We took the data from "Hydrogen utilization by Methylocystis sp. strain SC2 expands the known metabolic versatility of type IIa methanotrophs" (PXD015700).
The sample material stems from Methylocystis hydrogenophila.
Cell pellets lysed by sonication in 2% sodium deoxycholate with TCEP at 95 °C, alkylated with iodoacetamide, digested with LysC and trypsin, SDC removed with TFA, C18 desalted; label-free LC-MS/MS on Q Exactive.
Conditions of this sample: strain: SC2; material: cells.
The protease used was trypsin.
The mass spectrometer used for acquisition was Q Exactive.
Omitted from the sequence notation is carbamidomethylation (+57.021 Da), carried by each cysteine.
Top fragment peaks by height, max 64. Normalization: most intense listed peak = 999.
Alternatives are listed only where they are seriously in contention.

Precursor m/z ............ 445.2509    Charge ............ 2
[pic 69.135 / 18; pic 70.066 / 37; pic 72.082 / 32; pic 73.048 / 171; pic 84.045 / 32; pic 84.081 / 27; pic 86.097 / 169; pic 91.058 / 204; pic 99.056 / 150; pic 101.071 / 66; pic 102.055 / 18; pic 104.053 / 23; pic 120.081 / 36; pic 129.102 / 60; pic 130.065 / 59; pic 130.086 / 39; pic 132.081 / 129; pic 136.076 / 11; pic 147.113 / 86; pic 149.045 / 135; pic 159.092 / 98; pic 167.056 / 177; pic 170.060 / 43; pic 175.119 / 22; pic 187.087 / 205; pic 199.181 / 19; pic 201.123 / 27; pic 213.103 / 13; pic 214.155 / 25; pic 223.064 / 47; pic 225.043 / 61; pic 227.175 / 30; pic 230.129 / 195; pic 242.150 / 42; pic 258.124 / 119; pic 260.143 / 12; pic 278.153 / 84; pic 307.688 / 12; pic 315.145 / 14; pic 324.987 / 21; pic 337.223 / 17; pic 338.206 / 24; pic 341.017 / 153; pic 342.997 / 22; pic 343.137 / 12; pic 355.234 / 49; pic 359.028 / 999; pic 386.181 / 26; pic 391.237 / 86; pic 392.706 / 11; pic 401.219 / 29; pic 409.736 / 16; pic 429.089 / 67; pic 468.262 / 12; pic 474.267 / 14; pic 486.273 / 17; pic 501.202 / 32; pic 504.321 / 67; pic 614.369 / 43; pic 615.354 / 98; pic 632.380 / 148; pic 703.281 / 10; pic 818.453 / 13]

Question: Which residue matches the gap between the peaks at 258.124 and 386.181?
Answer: Observed 128.057, residue mass 128.059, matched to glutamine (Q).

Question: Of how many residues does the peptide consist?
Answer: Number of residues: 7.

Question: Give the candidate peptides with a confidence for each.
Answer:
- AWQILMK [high, 99%]

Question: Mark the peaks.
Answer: [(147.113, "y1"), (278.153, "y2"), (391.237, "y3"), (504.321, "y4"), (632.380, "y5"), (818.453, "y6"), (409.736, "y6 2+"), (258.124, "b2"), (386.181, "b3"), (129.102, "y1-H2O"), (130.086, "y1-NH3"), (260.143, "y2-H2O"), (615.354, "y5-NH3"), (401.219, "y6-NH3 2+"), (230.129, "a2"), (355.234, "int. QIL"), (486.273, "int. QILM"), (84.045, "imm(Q-NH3)"), (84.081, "imm(K-NH3)"), (86.097, "imm(L/I)"), (101.071, "imm(Q)"), (104.053, "imm(M)"), (159.092, "imm(W)")]

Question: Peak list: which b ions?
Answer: b2 and b3.